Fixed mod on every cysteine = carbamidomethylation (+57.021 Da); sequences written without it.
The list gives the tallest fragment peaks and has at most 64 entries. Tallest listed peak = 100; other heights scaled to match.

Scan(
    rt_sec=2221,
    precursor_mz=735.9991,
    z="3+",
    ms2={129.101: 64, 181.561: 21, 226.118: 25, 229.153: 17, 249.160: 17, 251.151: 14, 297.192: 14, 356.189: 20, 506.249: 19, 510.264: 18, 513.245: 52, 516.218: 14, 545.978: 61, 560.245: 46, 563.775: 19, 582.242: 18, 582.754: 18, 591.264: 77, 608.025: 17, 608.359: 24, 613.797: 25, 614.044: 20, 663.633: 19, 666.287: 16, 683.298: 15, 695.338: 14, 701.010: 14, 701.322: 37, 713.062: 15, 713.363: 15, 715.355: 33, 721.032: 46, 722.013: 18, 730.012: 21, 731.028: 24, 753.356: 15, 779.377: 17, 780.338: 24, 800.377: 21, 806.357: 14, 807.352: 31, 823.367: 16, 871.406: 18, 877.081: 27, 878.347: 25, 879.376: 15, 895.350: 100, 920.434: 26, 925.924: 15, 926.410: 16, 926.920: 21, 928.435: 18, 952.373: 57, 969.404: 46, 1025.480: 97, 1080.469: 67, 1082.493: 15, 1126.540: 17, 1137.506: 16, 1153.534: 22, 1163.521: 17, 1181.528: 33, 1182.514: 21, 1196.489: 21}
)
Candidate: RYWCNDGKTPGAVNACHLS (confidence 0.99)
Molecular formula: C93H140N30O29S2
Error: -4.0 ppm
Explained intensity: 46%
Species: Homo sapiens
Residues the ladder does not order: R1-W3, N14-A15, H17-S19
Interpreted peaks:
  226.118 internal-PGA
  251.151 internal-HL
  356.189 y3
  506.249 b3
  513.245 y10++
  516.218 y4
  563.775 y11++
  582.754 b9-NH3++
  591.264 b9++
  666.287 b4
  683.298 y6-H2O
  730.012 precursor-H2O+++
  753.356 b13++
  780.338 b5
  800.377 y7
  871.406 y8
  895.350 b6
  925.924 b16++
  928.435 y9
  952.373 b7
  1025.480 y10
  1080.469 b8
  1126.540 y11
  1163.521 b9-H2O
  1181.528 b9

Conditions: The sample was obtained from Homo sapiens. Undigested sample; no protease applied. Fragmentation: HCD; instrument: Orbitrap Eclipse.